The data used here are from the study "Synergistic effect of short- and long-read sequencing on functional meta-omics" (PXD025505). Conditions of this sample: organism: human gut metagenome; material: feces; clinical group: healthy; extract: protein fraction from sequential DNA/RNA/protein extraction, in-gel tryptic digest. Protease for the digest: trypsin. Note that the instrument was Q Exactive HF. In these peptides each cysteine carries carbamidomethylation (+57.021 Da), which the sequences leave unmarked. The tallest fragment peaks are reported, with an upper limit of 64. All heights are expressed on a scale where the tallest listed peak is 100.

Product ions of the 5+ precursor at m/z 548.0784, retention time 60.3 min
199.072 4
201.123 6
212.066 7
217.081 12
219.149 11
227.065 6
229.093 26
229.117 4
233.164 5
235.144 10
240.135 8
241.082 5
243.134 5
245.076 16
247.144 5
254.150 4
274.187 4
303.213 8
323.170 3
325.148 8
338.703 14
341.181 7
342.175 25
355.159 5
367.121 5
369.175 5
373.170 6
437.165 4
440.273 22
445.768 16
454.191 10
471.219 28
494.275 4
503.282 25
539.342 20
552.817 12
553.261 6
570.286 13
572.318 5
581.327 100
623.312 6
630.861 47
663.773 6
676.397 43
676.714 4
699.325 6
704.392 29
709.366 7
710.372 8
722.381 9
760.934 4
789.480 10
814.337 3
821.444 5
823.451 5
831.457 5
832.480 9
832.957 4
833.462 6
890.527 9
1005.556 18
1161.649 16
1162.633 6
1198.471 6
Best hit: NNLEVEDEEGSLFVGVDTIHVHKR
How sure: 99%
Molecular formula: C118H186N34O41
Cleavages seen: 18 of 23
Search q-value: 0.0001
Peak annotations: 199.072 (internal DT-H2O), 201.123 (internal SL), 212.066 (b2-NH3), 217.081 (internal DT), 219.149 (internal FV-CO), 227.065 (internal ED-H2O), 229.093 (b2), 229.117 (internal EV), 243.134 (internal LE), 245.076 (internal ED), 247.144 (internal FV), 303.213 (y2), 325.148 (b3-NH3), 338.703 (y5^2+), 342.175 (b3), 373.170 (internal GVDT), 440.273 (y3), 445.768 (y7^2+), 454.191 (b4-NH3), 471.219 (b4), 494.275 (y8-H2O^2+), 503.282 (y8^2+), 539.342 (y4), 552.817 (y9^2+), 553.261 (b5-NH3), 570.286 (b5), 572.318 (y10-H2O^2+), 581.327 (y10^2+), 630.861 (y11^2+), 676.397 (y5), 699.325 (b6), 704.392 (y12^2+), 760.934 (y13^2+), 789.480 (y6), 832.957 (y15^2+), 833.462 (y15^2+ M+1), 890.527 (y7), 1005.556 (y8), 1161.649 (y10), 1198.471 (b11-H2O)